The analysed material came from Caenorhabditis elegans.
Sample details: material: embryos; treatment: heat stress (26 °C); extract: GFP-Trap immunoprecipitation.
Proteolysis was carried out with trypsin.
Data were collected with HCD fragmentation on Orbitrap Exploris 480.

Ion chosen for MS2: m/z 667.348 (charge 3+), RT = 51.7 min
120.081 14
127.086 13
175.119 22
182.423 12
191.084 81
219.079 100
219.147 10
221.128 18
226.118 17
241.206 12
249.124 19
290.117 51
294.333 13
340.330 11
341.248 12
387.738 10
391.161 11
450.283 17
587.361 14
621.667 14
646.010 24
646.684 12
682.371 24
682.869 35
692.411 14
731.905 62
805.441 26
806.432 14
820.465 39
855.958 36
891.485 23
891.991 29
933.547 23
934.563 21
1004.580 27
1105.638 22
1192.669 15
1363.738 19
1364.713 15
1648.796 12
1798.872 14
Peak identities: 175.12 -> y1; 450.28 -> y3; 692.41 -> y5; 820.47 -> y6; 933.55 -> y7; 1004.58 -> y8; 1105.64 -> y9; 1192.67 -> y10; 1363.74 -> y12; 682.37 -> y12++; 731.91 -> y13++; 805.44 -> y14++; 855.96 -> y15++; 891.49 -> y16++; 219.08 -> b2; 290.12 -> b3; 391.16 -> b4; 226.12 -> b3-CH4SO; 191.08 -> a2; 646.01 -> p-CH4SO+++; 221.13 -> internal TF-CO; 249.12 -> internal TF; 120.08 -> F immonium; 682.87 -> y12++ 13C; 891.99 -> y16++ 13C
Peptide call: M(ox)AATFVGNSTAIQELFKR
Assignment confidence: 99%
Alternatives: none close
Chemical formula: C88H142N24O27S; Intensity explained: 79%; Cleavages seen: 13 of 17; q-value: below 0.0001; Neutral mass: 1999.022 Da